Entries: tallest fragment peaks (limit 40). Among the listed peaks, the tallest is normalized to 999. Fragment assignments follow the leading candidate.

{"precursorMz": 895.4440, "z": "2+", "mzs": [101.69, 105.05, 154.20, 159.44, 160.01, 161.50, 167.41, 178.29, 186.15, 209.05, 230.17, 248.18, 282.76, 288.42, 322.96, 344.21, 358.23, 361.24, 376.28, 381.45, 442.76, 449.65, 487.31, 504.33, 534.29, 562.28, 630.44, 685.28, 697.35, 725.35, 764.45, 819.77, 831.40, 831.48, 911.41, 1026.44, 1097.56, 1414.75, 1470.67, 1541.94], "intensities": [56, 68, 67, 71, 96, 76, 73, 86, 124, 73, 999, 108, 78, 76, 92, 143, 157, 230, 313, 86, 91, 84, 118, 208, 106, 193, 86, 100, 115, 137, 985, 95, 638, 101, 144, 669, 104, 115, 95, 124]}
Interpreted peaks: {"376.28": "y1 +K(tmt)", "504.33": "y2 +Q", "764.45": "y4 +PY", "344.21": "b1 +(tmt)-N", "562.28": "b2 +W(diox)", "725.35": "b3 +Y", "911.41": "b5 +AD", "1026.44": "b6 +D", "487.31": "y2-NH3", "534.29": "a2", "697.35": "a3", "230.17": "intact tag"}
Matches:
1. (tmt)-NW(diox)YADDPYQK(tmt)	90%
Mass error: +0.6 ppm; Share of listed intensity explained: 56%; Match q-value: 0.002; Source protein: Large ribosomal subunit protein bL35m (MRPL35, A0A8C0MRZ0); Protein positions: 167-176; Taxon: Canis lupus; Measured neutral mass: 1788.873 Da

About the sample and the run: This sample is of Canis lupus familiaris origin. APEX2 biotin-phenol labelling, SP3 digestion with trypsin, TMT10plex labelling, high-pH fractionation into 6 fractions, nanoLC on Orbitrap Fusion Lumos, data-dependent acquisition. The sample: strain: MDCK-II. Cleavage enzyme: trypsin. Spectra were acquired on Orbitrap Fusion Lumos.